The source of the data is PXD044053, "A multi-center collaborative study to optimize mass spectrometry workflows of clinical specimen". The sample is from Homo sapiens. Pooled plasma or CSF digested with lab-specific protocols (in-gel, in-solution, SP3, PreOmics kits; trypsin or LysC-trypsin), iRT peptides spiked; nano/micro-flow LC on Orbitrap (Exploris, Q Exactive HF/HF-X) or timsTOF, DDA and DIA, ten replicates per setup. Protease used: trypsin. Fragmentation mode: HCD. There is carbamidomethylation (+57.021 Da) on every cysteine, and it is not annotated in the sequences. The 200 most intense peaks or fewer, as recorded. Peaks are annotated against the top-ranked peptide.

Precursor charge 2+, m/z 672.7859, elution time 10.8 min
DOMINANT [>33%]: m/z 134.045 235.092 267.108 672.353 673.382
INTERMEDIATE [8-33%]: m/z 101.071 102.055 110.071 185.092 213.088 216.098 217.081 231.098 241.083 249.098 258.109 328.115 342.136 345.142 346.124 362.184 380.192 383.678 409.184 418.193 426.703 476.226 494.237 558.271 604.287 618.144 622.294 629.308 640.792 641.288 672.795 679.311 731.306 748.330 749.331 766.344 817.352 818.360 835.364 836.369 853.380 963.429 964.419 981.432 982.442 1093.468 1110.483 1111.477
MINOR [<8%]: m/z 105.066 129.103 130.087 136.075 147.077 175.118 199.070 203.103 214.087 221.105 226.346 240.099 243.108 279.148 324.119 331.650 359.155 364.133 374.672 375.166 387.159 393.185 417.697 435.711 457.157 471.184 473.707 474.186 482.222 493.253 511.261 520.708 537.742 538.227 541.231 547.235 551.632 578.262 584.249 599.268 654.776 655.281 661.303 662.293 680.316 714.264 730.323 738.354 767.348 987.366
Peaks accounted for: {"134.045": "y1", "235.092": "y2", "364.133": "y3", "267.108": "b2", "380.192": "b3", "494.237": "b4", "622.294": "b5", "679.311": "b6", "766.344": "b7", "383.678": "b7^2+", "853.380": "b8", "981.432": "b9", "1110.483": "b10", "217.081": "y2-18", "346.124": "y3-18", "474.186": "y4-18", "599.268": "y11-18^2+", "249.098": "b2-18", "362.184": "b3-18", "476.226": "b4-18", "604.287": "b5-18", "661.303": "b6-18", "662.293": "b6-17", "331.650": "b6-17^2+", "748.330": "b7-18", "374.672": "b7-18^2+", "375.166": "b7-17^2+", "835.364": "b8-18", "418.193": "b8-18^2+", "963.429": "b9-18", "964.419": "b9-17", "482.222": "b9-18^2+", "1093.468": "b10-17", "547.235": "b10-17^2+", "102.055": "a1", "738.354": "a7", "203.103": "ET-28 internal", "213.088": "ET-18 internal", "216.098": "SQ internal", "231.098": "ET internal", "240.099": "QE-18 internal", "243.108": "NQ internal", "258.109": "QE internal", "345.142": "SQE internal", "359.155": "QET internal", "387.159": "NQGS internal", "493.253": "HLNQ internal", "101.071": "immonium Q", "110.071": "immonium H", "680.316": "b6 iso1", "749.331": "b7-18 iso1", "767.348": "b7 iso1", "836.369": "b8-18 iso1", "982.442": "b9 iso1", "1111.477": "b10 iso1"}
Peptide call: EHLNQGSSQETD
Estimated probability: 99%
Explained intensity: 63%; Bond coverage: 10 of 11; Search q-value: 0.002; Species: Homo sapiens; Cleavage: one end was not made by the enzyme